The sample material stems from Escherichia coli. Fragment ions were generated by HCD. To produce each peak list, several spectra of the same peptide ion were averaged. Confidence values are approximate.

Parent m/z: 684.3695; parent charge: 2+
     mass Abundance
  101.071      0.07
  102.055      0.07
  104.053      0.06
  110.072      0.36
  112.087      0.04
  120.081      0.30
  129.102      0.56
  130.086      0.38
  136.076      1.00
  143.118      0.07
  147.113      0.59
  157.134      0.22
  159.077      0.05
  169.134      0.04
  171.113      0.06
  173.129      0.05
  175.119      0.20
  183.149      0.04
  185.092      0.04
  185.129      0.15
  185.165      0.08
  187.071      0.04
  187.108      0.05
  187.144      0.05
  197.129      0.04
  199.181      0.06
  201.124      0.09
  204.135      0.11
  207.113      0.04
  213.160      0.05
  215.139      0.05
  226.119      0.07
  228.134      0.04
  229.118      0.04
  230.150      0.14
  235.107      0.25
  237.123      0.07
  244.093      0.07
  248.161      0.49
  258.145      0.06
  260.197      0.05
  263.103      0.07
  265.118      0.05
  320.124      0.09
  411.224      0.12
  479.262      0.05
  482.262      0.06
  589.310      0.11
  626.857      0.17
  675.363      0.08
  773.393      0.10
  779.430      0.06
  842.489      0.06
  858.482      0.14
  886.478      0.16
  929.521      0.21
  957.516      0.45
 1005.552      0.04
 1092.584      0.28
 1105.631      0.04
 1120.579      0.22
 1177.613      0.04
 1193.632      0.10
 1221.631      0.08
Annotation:
147.113	y_1
248.161	y_2
411.224	y_3
482.262	y_4
779.430	y_7
1105.631	y_10
626.857	y_11^2+
263.103	b_2
320.124	b_3
589.310	b_5
773.393	b_7
886.478	b_8
957.516	b_9
479.262	b_9^2+
1120.579	b_10
1221.631	b_11
129.102	y_1-H2O
130.086	y_1-NH3
230.150	y_2-H2O
235.107	a_2
858.482	a_8
929.521	a_9
1092.584	a_10
1193.632	a_11
675.363	prec-H2O^2+
143.118	int(GL-CO)
157.134	int(IA-CO)
171.113	int(GL)
173.129	int(SI-CO)
185.092	int(PS)
185.129	int(IA)
201.124	int(SI)
237.123	int(YT-CO)
265.118	int(YT)
112.087	imm. R-NH3
120.081	imm. F
136.076	imm. Y
Sequence: DFGLRPSIAYTK
Confidence: 99%
PTMs: none
Explained intensity: 79%
Bond coverage: 9 of 11
Protein match: Outer membrane porin F (ompF, P02931)
Residues: 288-299
Taxon: Escherichia coli